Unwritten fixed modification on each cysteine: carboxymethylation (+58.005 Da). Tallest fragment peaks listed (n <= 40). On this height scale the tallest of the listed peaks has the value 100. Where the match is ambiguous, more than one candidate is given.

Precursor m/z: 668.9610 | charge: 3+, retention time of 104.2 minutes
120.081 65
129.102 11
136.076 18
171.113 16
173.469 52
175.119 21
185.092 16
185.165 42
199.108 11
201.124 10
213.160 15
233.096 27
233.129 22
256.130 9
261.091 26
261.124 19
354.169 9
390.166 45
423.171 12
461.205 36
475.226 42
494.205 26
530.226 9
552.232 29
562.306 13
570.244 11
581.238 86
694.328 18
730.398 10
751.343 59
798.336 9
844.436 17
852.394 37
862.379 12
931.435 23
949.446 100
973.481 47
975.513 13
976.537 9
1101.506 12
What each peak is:
* 120.081 = Imm-F
* 136.076 = Imm-Y
* 171.113 = GI internal
* 175.119 = y1
* 199.108 = TP internal
* 201.124 = IS internal
* 233.096 = a2
* 233.129 = PY-CO internal
* 256.130 = PTG internal
* 261.091 = b2
* 261.124 = PY internal
* 390.166 = PYE internal
* 423.171 = y3
* 461.205 = PYEA internal
* 475.226 = y9(2+)
* 494.205 = y4
* 581.238 = y5
* 694.328 = y6
* 751.343 = y7
* 852.394 = y8
* 931.435 = y9-H2O
* 949.446 = y9
Candidate: EMFPYEASTPTGISASCR (prob. 99%)
PTMs: only the fixed ones
Precursor error: +0.3 ppm
Cleavages seen: 9 of 17
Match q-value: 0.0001
Order not shown by the fragments: E1-M2, F3-T9, S16-C17

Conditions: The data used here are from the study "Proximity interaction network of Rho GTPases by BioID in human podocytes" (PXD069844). The sample under study is from Homo sapiens. The sample: material: immortalized podocytes, streptavidin pulldown; treatment: BioID bait Rac1; genotype: nucleotide-free mutant. enzyme=trypsin. Acquisition was done on Orbitrap Fusion.